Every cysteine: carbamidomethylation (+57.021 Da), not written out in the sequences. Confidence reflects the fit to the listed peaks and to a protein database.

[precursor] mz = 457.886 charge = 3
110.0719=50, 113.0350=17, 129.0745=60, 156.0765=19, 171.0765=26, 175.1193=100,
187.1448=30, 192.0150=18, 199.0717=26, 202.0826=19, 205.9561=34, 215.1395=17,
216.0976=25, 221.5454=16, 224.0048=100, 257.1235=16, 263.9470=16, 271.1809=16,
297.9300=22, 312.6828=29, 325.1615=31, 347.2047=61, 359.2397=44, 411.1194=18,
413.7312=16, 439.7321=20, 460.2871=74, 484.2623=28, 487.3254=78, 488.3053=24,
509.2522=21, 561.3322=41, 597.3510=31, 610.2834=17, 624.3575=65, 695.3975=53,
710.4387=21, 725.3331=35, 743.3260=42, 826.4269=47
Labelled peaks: {"imm(H)": 110.0719, "y1": 175.1193, "b2-NH3": 199.0717, "b2": 216.0976, "y5²⁺": 312.6828, "y3": 359.2397, "y5": 624.3575, "y6": 695.3975, "y7": 826.4269}
First choice: TNNSEMAHQALR
Reliability: 99%
PTMs: none
Chemical formula: C54H90N20O20S
Calculated monoisotopic mass: 1370.6361 Da
Backbone bonds with an ion: 6 of 11
Protein match: P-type Ca(2+) transporter (SP_1551, A0A0H2UQU8)
Residues: 496-507
Organism: Streptococcus pneumoniae

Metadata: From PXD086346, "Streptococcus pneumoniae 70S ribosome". The sample material stems from Streptococcus pneumoniae TIGR4. The sample: strain: TIGR4; material: purified 70S ribosome; genotype: wild type; extract: in-gel trypsin digest, three gel slices. Digestion was done with trypsin. The instrument in this experiment was Q Exactive HF.